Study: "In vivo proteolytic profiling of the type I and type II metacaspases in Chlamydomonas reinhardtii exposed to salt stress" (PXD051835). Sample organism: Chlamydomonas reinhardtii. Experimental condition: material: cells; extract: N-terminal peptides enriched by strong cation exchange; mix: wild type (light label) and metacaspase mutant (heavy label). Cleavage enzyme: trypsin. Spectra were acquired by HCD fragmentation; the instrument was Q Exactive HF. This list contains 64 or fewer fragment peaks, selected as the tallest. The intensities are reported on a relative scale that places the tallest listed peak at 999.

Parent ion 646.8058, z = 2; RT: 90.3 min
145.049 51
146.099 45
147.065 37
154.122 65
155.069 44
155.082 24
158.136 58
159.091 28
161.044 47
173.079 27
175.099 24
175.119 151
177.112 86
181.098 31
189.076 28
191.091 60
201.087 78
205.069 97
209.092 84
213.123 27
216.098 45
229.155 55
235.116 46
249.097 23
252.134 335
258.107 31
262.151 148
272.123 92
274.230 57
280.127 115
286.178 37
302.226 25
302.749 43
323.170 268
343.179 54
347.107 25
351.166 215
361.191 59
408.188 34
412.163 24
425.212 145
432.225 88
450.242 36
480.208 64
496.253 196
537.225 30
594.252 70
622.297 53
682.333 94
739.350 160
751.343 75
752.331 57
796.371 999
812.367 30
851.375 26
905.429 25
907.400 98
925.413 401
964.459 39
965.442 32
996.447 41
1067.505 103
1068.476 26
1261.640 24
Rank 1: QPAAEGGWAYSR (99%)
Monoisotopic mass: 1291.5945 Da
Precursor mass error: +1.9 ppm
Backbone bonds with an ion: 9 of 11
From protein: Uncharacterized protein (CHLRE_16g649350v5, A0A2K3CST8)
Neutral mass: 1291.597 Da
Fragment matches:
- 159.091: imm(W)
- 175.119: y(1)
- 201.087: int(AE)
- 209.092: b(2)-NH3
- 258.107: int(AEG)
- 262.151: y(2)
- 272.123: int(AAE)
- 280.127: b(3)-NH3
- 351.166: b(4)-NH3
- 408.188: y(3)-NH3
- 425.212: y(3)
- 480.208: b(5)-NH3
- 496.253: y(4)
- 537.225: b(6)-NH3
- 594.252: b(7)-NH3
- 682.333: y(5)
- 739.350: y(6)
- 796.371: y(7)
- 851.375: b(9)-NH3
- 907.400: y(8)-H2O
- 925.413: y(8)
- 996.447: y(9)